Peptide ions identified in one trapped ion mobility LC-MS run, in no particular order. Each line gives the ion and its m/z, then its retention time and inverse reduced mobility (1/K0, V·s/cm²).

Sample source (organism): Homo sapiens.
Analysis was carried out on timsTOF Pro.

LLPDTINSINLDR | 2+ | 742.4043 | 67.1 min | 1.027
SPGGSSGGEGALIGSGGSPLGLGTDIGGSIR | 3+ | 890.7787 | 78.9 min | 1.004
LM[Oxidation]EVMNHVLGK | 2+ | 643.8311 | 40.6 min | 0.954
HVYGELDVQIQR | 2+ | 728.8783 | 45.3 min | 1.005
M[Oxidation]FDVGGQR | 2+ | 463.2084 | 26.4 min | 0.795
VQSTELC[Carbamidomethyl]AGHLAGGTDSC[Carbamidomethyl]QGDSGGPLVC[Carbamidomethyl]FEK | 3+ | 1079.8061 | 61.1 min | 1.074
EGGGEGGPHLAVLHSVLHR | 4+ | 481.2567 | 44.7 min | 0.827
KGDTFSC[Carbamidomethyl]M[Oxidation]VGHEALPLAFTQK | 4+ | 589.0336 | 58.5 min | 0.859
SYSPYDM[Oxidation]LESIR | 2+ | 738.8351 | 58.4 min | 1.017
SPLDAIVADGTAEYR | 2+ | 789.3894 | 69.6 min | 1.046
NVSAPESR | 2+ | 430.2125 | 12.1 min | 0.770
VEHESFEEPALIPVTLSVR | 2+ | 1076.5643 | 77.7 min | 1.219
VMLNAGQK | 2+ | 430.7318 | 21.0 min | 0.790
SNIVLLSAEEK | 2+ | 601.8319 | 49.4 min | 0.934
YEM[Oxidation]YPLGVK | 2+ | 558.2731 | 42.0 min | 0.881
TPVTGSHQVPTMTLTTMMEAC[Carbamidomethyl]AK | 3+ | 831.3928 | 66.1 min | 1.089